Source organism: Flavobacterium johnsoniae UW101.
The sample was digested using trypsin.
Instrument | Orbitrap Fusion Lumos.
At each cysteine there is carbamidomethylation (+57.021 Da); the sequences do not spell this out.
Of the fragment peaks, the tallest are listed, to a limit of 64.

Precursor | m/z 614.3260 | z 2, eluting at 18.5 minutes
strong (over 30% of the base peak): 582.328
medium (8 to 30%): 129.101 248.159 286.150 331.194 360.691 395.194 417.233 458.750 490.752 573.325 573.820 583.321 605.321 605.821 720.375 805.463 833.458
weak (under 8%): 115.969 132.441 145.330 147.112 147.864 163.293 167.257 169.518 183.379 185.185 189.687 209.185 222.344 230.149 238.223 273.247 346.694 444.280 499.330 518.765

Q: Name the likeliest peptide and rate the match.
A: REPISHIM[Oxidation]TK, secure

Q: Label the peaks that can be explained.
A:
129.101 → y1-H2O
147.112 → y1
230.149 → y2-H2O
248.159 → y2
286.150 → b2
331.194 → y3-CH4SO
360.691 → b6^2
395.194 → y3
417.233 → b7^2
444.280 → y4-CH4SO
490.752 → b8^2
582.328 → p-CH4SO^2
583.321 → b5
605.321 → p-H2O^2
605.821 → p-H2O^2 iso1
720.375 → b6
805.463 → a7
833.458 → b7

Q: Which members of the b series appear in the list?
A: b2, b5, b6, b7 and b8.

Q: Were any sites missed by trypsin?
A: Count: 1. Location: after R1.

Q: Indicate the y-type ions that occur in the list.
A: y1, y2 and y3.

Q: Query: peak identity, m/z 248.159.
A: The m/z 248.159 peak is y2, meaning the last 2 residues (TK), charge 1+.